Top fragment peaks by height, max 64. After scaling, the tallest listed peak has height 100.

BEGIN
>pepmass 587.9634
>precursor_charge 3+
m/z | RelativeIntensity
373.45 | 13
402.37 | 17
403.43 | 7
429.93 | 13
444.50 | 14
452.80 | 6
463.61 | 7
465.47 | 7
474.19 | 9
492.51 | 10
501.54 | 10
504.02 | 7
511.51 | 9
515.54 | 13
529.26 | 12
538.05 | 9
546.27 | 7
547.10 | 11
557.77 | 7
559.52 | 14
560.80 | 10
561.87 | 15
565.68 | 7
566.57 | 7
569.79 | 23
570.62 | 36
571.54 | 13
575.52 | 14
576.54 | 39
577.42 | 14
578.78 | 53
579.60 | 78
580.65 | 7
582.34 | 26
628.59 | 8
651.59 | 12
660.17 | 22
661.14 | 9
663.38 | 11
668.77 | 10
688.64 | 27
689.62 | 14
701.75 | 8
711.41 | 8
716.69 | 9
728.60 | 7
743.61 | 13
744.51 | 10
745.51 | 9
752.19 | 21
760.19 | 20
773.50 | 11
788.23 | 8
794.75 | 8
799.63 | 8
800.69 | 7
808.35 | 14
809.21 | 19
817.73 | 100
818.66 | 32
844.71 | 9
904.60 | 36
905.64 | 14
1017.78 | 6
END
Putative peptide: KDEKEDLSEEDLALK (0.99)
PTMs: none
Theoretical neutral mass: 1760.8680 Da
Mass error: +0.2 ppm
Intensity explained: 37%
Bond coverage: 9 of 14
Peak identities: b(3) or b(6)++ 373.45, b(7)++ 429.93, y(4) 444.50, y(8)++ 452.80, b(4) 501.54, b(9)++ 538.05, y(5) 559.52, precursor-H2O+++ 582.34, b(11)++ 660.17, y(6) 688.64, y(6) M+1 689.62, b(12)++ 716.69, b(6)-NH3 728.60, b(13)++ 752.19, y(13)++ 760.19, y(14)++ or y(7) 817.73, y(8) 904.60, y(8) M+1 905.64, y(9) 1017.78

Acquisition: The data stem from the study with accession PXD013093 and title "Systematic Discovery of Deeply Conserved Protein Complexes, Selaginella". Sample organism: Selaginella moellendorffii. Recorded for this sample: run type: fraction series; material: green tissue; extract: native protein extract, size exclusion chromatography; fraction: SEC fraction 05. The enzyme used for digestion was trypsin. Tandem mass spectra were obtained on Orbitrap Fusion Lumos. Expect fragment mass errors of up to 0.5 m/z.